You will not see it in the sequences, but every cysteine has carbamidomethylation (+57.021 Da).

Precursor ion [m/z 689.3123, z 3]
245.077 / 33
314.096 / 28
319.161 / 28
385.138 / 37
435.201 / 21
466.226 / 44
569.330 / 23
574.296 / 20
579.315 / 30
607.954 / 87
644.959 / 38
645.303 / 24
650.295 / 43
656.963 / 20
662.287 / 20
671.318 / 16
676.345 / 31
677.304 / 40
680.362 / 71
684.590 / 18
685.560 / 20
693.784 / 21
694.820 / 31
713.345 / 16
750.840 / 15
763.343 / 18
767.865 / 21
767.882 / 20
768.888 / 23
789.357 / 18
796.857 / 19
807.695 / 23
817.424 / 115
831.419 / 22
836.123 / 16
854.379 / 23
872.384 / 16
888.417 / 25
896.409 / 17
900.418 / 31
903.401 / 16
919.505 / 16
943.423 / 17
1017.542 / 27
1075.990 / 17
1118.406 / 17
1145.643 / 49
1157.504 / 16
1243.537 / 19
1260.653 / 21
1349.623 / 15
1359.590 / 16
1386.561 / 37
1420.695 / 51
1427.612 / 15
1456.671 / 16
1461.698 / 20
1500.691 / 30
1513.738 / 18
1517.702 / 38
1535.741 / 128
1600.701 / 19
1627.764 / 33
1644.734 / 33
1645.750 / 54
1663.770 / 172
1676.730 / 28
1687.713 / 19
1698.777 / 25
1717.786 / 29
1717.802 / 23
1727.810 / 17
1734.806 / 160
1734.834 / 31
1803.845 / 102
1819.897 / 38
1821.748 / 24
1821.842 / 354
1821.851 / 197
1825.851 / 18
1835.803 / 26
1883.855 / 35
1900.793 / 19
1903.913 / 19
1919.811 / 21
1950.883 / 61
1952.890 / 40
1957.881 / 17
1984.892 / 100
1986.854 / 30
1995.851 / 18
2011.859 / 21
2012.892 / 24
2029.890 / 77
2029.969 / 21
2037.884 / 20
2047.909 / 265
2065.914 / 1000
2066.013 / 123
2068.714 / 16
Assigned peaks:
319.16: y3 +GDK
466.23: y4 +F
579.32: y5 +L
680.36: y6 +T
817.42: y7 +H
1017.54: y9 +SL
1145.64: y10 +K
1260.65: y11 +D
1420.70: y12 +C
767.87: y13 2+ +N
1663.77: y14 +E
1734.81: y15 +A
1821.84: y16 +S
607.95: y16 3+
1950.88: y17 +E
245.08: b2 +DE
1386.56: b12
693.78: b12 2+
1600.70: b14 +TL
1919.81: b17 +FGD
1517.70: y13-NH3
1645.75: y14-H2O
1717.79: y15-NH3
1803.85: y16-H2O
314.10: b3-H2O
385.14: b4-H2O
1118.41: b10-H2O
2065.91: p
Assignment: DESAENCDKSLHTLFGDK, probability 0.99
PTMs: only the fixed ones; Molecular formula: C85H132N24O34S; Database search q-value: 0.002; Cleavage: one end was not made by the enzyme; Residues whose order the peaks leave open: S10-L11, G16-D17

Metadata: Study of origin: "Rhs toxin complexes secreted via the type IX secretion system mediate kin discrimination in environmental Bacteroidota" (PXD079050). Taxonomy: Chryseobacterium nematophagum. Experimental condition: material: culture supernatant (secreted proteins); time: overnight culture; extract: TCA precipitation. The protease used was trypsin. The mass spectrometer was timsTOF HT.